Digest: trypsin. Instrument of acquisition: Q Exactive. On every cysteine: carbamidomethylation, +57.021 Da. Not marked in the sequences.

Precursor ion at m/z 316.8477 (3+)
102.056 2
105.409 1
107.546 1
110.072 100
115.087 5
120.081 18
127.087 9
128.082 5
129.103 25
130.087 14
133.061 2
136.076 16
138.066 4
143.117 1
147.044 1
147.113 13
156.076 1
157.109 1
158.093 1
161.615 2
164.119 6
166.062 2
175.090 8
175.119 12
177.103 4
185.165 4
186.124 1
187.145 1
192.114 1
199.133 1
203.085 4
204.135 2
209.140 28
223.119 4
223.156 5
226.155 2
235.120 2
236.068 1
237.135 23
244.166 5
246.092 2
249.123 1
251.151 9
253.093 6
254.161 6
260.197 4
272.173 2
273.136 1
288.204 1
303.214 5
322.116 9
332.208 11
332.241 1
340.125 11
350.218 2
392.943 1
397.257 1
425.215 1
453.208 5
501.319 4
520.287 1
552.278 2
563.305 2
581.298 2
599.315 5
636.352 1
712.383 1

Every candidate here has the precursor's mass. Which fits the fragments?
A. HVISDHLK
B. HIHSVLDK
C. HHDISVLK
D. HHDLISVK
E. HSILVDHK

A, HVISDHLK.

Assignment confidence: very high
Interpreted peaks: 147.113 = y1 | 260.197 = y2 | 397.257 = y3 | 199.133 = y3(2+) | 599.315 = y5 | 237.135 = b2 | 350.218 = b3 | 552.278 = b5 | 129.103 = y1-H2O | 130.087 = y1-NH3 | 332.208 = b3-H2O | 209.140 = a2 | 223.156 = int. HL-CO | 251.151 = int. HL | 253.093 = int. DH | 322.116 = int. SDH-H2O | 340.125 = int. SDH | 453.208 = int. ISDH | 110.072 = immonium H